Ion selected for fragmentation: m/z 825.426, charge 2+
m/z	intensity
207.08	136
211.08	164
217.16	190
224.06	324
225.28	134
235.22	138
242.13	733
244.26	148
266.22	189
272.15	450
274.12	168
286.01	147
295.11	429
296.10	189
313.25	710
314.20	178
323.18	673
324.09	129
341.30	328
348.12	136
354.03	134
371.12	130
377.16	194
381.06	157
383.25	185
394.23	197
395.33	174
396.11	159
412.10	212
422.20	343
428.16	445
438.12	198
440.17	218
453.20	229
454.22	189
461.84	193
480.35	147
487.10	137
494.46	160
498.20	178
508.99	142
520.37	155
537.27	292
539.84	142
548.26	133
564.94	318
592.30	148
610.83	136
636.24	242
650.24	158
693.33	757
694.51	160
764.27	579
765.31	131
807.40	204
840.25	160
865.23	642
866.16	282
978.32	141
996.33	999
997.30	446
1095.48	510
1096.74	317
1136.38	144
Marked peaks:
- y2, 272.15
- y3, 371.12
- y4, 428.16
- y5, 564.94
- y7, 693.33
- y8, 764.27
- y9, 865.23
- y10, 996.33
- y11, 1095.48
- b3, 242.13
- b4, 341.30
- b5, 440.17
- y3-NH3, 354.03
- b3-H2O, 224.06
- b4-H2O, 323.18
- b5-H2O, 422.20
- b6-H2O, 537.27
- a5, 412.10
- y11²⁺ or y5-NH3, 548.26
- y6 or b7-H2O, 636.24
- y7 isotope, 694.51
- y8 isotope, 765.31
- y9 isotope, 866.16
- y10 isotope, 997.30
Match: GPSVVDVMTAGAHGVPR
Match confidence: 0.99
Modifications: none | Elemental formula: C70H116N22O22S | Calculated mass: 1648.8355 Da | Bond coverage: 12 of 16 | Protein: Aryl-phospho-beta-D-glucosidase BglA (bglA, P42973) | Residues: 29-45

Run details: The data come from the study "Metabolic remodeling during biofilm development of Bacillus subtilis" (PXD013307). The biological source of the sample is Bacillus subtilis subsp. subtilis NCIB 3610 = ATCC 6051 = DSM 10. Experimental condition: strain: NCIB 3610; material: pellicle biofilm cells; time: 32 h. The peptides come from proteins digested with trypsin. Dissociation method: HCD. Fragments were measured at unit resolution, so match them within 0.5 m/z.